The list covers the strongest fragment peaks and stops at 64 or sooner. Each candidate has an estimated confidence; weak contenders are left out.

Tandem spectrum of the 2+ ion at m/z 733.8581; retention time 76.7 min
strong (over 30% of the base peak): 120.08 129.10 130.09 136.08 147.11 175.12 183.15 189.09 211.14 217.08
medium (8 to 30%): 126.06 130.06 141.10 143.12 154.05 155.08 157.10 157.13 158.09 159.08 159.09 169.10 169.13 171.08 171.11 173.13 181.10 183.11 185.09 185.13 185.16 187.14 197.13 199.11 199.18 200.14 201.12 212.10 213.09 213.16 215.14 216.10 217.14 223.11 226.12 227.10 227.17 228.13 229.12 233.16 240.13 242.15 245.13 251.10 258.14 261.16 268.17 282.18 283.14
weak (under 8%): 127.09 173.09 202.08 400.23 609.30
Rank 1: SELDGVKEWFEK (0.90)
Precursor error: -4.9 ppm | Intensity explained: 30% | Backbone bonds with an ion: 3 of 11 | Neutral mass: 1465.702 Da | Stretches of unproven order: S1-E2, L3-E8, W9-E11
Fragment annotation:
- Imm-F, 120.08
- y1-H2O, 129.10
- y1, 147.11
- b2, 217.08
- y1-NH3, 130.09
- a2, 189.09
- Imm-W, 159.09
- y2-H2O, 258.14
- y4, 609.30

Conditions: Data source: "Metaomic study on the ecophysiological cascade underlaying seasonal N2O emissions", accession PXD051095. Long-term metaproteomics, resolved with metagenomes, was combined with ex situ kinetic tests to study the ecophysiology of a nitrous oxide (N2O)-emitting wastewater treatment plant community across seasons. The aim was to find the environmental and operational triggers of nitrification imbalance that lead to N2O emissions. Runs are activated sludge biomass samples collected over time. Sample details: organism: wastewater treatment plant microbial community; extract: total protein, tryptic peptides. The digestion used trypsin. The instrument in this experiment was Q Exactive Plus; ions were fragmented by HCD.